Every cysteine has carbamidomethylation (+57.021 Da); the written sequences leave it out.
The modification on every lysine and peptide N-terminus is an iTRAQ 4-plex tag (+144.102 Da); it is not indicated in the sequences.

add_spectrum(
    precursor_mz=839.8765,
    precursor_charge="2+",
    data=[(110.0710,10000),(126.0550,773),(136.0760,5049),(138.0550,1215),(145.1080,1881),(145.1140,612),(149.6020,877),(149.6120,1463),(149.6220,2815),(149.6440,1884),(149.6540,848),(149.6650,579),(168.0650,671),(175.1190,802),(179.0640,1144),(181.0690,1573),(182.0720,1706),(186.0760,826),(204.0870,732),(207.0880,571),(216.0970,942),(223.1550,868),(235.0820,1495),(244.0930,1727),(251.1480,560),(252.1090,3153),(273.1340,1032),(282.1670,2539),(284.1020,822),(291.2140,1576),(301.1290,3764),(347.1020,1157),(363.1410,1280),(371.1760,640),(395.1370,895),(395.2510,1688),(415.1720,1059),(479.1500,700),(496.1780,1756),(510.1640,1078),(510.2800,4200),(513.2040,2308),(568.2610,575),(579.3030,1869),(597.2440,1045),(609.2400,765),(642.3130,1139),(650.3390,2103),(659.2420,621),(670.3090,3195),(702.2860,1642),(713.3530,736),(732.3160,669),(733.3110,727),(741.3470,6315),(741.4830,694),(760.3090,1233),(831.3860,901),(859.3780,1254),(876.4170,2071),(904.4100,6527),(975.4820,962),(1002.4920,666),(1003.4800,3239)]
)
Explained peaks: 513.20 y4, 282.17 b1 +H, 395.25 b2 +I, 510.28 b3 +D, 670.31 b4 +C, 741.35 b5 +A, 904.41 b6 +Y, 1003.48 b7 +V, 244.09 y2-H2O, 496.18 y4-NH3, 659.24 y5-NH3, 642.31 a4, 713.35 a5, 876.42 a6, 975.48 a7, 252.11 internal-HN, 273.13 internal-YH-CO, 301.13 internal-YH, 347.10 internal-DCA, 395.14 internal-CAY, 415.17 internal-YHN, 510.16 internal-DCAY, 110.07 Imm-H, 136.08 Imm-Y, 145.11 whole tag
Possible peptides:
- HIDCAYVYHNEN	almost certain
Modifications: only the fixed ones | Formula: C70[13C]3H103N20[15N]O23S | Calculated mass: 1677.7327 Da | Precursor mass error: +3.4 ppm | Explained intensity: 62% | Bonds covered: 8 of 11 | Source protein: Aldo-keto reductase family 1 member B7 (Akr1b7, P21300) | Location: 42-53 | Neutral mass: 1677.738 Da | Specificity: one end was not made by the enzyme | Order not shown by the fragments: H9-N12

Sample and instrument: This one is from Mus musculus. Experimental condition: material: sperm; itraq mix: Cmtm4 knockout and wild type. Digest: trypsin. Acquisition instrument: Q Exactive.